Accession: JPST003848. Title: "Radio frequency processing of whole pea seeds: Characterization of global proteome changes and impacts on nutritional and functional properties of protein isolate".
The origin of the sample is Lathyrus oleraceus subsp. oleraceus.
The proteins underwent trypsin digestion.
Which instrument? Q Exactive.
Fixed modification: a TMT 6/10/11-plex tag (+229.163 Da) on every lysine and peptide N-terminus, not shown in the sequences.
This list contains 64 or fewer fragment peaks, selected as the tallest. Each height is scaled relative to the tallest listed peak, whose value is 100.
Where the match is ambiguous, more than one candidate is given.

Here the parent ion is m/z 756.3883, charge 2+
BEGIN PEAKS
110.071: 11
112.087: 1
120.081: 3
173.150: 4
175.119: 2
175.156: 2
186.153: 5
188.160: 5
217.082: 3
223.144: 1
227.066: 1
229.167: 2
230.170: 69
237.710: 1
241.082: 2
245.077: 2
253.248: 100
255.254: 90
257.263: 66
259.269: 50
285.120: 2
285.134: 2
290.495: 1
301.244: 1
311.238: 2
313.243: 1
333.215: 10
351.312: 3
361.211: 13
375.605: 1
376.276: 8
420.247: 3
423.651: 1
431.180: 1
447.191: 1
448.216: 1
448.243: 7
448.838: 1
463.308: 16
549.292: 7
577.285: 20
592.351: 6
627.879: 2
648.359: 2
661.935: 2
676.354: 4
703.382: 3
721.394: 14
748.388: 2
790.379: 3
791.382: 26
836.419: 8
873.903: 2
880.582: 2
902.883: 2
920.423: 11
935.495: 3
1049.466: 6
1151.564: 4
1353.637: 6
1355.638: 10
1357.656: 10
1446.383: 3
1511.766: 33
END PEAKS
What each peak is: {"230.170": "cleaved tag", "333.215": "a1", "361.211": "b1", "376.276": "y1", "420.247": "a2", "431.180": "SEVD internal", "448.243": "b2", "463.308": "y2", "549.292": "a3", "577.285": "b3", "592.351": "y3", "648.359": "a4", "676.354": "b4", "703.382": "y4-H2O", "721.394": "y4", "791.382": "b5", "836.419": "y5", "920.423": "b6", "935.495": "y6", "1049.466": "b7", "1151.564": "y8", "1511.766": "p"}
Top hit: MSEVDEESK
Assignment confidence: confident, 99%
Other contenders: none found
Mods: only the fixed ones | Elemental formula: C57[13C]8H108N12[15N]2O24S | Calculated mass: 1510.7591 Da | Precursor error: +2.0 ppm | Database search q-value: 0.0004 | Neutral mass: 1510.762 Da | Stretches of unproven order: none